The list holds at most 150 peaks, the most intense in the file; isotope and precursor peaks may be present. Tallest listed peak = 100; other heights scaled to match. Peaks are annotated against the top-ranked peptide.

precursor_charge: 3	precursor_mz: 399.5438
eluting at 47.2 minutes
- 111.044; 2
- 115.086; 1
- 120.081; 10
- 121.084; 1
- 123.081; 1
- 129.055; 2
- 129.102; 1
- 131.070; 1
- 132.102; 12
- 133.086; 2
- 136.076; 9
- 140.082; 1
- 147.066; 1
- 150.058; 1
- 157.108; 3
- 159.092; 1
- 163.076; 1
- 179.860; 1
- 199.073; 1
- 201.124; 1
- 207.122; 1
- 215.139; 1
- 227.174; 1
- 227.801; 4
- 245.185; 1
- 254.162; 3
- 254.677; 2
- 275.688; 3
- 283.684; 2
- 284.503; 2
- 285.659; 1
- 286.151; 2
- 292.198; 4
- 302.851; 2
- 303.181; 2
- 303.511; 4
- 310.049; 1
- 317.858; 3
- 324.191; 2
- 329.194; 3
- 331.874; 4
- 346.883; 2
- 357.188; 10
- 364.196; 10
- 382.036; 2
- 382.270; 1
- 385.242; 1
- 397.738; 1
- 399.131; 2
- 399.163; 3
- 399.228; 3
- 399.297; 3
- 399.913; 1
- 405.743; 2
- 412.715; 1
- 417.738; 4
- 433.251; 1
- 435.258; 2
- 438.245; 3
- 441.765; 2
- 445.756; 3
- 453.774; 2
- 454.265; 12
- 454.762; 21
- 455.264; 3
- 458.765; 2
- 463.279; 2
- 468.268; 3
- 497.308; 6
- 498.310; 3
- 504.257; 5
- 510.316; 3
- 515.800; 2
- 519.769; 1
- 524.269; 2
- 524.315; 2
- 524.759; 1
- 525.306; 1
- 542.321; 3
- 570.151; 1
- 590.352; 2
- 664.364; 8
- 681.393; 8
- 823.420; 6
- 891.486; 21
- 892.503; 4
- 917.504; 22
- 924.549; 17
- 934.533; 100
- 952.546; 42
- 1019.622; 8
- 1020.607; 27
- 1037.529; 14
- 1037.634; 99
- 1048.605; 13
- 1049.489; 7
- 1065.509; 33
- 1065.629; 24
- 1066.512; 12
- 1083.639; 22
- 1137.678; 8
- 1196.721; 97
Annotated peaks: immonium F = 120.081; immonium F 13C = 121.084; y1 = 132.102; immonium Y = 136.076; b2 = 286.151; a3 = 329.194; b3 = 357.188; b4 = 504.257; b6 = 823.420
Assignment: REAFYRQNL
How sure: 0.90
Mods: none
Elemental formula: C53H81N17O15
Calculated mass: 1195.6098 Da
Intensity explained: 7%
Cleavages seen: 5 of 8
Residues the ladder does not order: R1-E2, Y5-R6, Q7-N8

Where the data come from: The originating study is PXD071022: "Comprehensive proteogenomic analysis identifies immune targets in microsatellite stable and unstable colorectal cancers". Organism of origin: Homo sapiens. Sample conditions: material: primary tumor tissue (large intestine); clinical group: colorectal adenocarcinoma; extract: HLA class I peptides (W6/32 immunoprecipitation). No enzymatic digestion preceded the measurement of these peptides. Instrument for these spectra: Orbitrap Ascend.